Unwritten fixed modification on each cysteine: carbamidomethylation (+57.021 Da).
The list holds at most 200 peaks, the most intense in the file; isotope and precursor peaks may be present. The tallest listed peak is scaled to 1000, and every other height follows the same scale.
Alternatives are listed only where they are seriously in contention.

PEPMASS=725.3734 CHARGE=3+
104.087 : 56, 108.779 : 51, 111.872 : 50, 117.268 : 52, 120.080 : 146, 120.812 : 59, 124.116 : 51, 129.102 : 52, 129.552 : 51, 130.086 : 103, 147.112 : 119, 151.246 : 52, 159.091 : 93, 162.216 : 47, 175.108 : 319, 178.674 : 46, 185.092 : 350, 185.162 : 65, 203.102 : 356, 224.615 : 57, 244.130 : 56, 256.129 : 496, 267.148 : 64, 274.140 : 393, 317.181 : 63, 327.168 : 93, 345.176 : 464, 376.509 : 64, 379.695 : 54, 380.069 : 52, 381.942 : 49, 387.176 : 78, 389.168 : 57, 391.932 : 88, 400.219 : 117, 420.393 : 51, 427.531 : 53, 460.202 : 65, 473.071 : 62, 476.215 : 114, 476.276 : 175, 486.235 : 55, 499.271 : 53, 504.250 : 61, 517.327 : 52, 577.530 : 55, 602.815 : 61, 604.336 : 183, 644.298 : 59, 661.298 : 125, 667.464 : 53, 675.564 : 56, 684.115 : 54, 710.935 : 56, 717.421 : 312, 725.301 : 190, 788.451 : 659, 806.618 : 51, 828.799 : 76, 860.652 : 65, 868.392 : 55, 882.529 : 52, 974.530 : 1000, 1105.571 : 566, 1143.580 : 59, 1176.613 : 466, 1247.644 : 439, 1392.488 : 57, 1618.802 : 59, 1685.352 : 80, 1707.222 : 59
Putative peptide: [Carbamyl]-WLEPRTTAAMWALQTVEK [0.99]
Molecular formula: C98H152N26O28S
Calculated monoisotopic mass: 2173.0990 Da
Mass error: -0.3 ppm
Bond coverage: 9 of 17
Protein match: Transmembrane protein 205 (TMEM205, Q6UW68)
Organism: Homo sapiens
Neutral mass: 2173.098 Da
Residues whose order the peaks leave open: W1-T7, T15-E17
Annotated peaks: 129.102 -> y1-18 | 130.086 -> y1-17 | 147.112 -> y1 | 159.091 -> imm W | 175.108 -> internal-TT-28 | 185.092 -> internal-TT-18 | 203.102 -> internal-TT | 244.130 -> internal-TAA | 256.129 -> internal-TTA-18 | 274.140 -> internal-TTA | 345.176 -> internal-TTAA | 460.202 -> internal-AAMW | 476.276 -> y4 | 604.336 -> y5 | 717.421 -> y6 | 788.451 -> y7 | 974.530 -> y8 | 1105.571 -> y9 | 1176.613 -> y10 | 1247.644 -> y11

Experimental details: Sample from Homo sapiens. Proteolytic enzyme: trypsin. Fragmentation used: HCD.